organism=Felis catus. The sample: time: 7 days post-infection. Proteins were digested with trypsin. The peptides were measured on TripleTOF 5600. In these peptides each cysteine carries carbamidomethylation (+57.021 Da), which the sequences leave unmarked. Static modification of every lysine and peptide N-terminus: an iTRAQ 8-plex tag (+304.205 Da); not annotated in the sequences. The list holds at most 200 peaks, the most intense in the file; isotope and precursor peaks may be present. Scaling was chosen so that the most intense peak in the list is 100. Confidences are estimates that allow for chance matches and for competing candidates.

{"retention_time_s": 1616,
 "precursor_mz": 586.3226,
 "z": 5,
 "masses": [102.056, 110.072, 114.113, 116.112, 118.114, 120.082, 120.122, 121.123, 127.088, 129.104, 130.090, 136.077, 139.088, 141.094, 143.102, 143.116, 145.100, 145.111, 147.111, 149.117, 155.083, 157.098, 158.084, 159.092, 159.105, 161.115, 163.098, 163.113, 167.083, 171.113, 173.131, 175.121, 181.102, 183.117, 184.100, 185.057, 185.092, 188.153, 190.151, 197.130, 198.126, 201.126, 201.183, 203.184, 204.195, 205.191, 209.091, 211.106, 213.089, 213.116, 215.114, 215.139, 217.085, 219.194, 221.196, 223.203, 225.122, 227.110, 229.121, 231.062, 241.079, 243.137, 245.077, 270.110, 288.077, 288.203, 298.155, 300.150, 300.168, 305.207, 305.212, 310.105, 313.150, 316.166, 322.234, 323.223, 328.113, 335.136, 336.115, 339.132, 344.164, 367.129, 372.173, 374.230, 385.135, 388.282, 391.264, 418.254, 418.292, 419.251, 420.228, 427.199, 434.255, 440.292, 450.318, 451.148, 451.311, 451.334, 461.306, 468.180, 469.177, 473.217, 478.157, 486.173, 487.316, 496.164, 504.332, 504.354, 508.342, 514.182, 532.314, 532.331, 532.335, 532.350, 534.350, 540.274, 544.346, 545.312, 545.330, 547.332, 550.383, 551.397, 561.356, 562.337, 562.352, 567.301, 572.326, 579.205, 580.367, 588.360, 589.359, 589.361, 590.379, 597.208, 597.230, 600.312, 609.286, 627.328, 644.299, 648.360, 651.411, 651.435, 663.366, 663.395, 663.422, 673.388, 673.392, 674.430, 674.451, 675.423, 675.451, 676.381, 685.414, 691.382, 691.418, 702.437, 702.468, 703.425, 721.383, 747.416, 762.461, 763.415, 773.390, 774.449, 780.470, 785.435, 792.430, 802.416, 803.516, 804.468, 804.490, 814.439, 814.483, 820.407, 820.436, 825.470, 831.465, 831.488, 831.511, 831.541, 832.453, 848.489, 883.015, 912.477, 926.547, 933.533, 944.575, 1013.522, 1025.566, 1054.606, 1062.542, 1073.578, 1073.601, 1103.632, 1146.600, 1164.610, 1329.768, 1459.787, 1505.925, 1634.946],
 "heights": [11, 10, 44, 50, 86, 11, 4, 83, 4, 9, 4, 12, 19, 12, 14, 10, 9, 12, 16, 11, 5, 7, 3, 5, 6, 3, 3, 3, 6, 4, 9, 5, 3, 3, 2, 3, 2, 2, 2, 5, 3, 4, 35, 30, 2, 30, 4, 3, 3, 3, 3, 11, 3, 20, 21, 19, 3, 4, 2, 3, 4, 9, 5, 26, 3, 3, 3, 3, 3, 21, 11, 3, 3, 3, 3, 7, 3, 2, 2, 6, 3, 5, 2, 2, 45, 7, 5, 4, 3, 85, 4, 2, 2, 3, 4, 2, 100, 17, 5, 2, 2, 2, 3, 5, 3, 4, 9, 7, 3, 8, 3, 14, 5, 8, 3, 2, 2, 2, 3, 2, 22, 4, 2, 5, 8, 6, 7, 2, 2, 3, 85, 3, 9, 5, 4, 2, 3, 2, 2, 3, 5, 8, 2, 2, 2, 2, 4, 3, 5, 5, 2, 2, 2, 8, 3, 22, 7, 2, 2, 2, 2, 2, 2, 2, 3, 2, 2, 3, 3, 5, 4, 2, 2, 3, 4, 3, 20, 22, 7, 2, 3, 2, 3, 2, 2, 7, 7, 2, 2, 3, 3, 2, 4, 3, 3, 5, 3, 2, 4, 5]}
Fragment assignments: 451.311 y(1); 550.383 y(2); 651.435 y(3); 780.470 y(4); 1164.610 y(8); 419.251 b(1); 532.335 b(2); 589.359 b(3); 702.437 b(4); 831.488 b(5); 944.575 b(6); 1073.601 b(7); 1505.925 b(8); 1634.946 b(9); 762.461 y(4)-H2O; 1146.600 y(8)-H2O; 572.326 b(3)-NH3; 685.414 b(4)-NH3; 926.547 b(6)-H2O; 391.264 a(1); 504.354 a(2); 561.356 a(3); 674.451 a(4); 372.173 internal-ELE; 385.135 internal-PGDD; 804.468 internal-ELEK; 305.212 tag ion; 114.113 reporter; 116.112 reporter; 118.114 reporter; 120.122 reporter; 121.123 reporter; 675.451 a(4) M+1
Sequence: NLGLELEKEEPGDDETVK (prob. 99%)
PTMs: only the fixed ones
Theoretical neutral mass: 2926.5903 Da
Bond coverage: 14 of 17
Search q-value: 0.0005
Measured neutral mass: 2926.577 Da
Order not fixed by the main ion series: P11-D14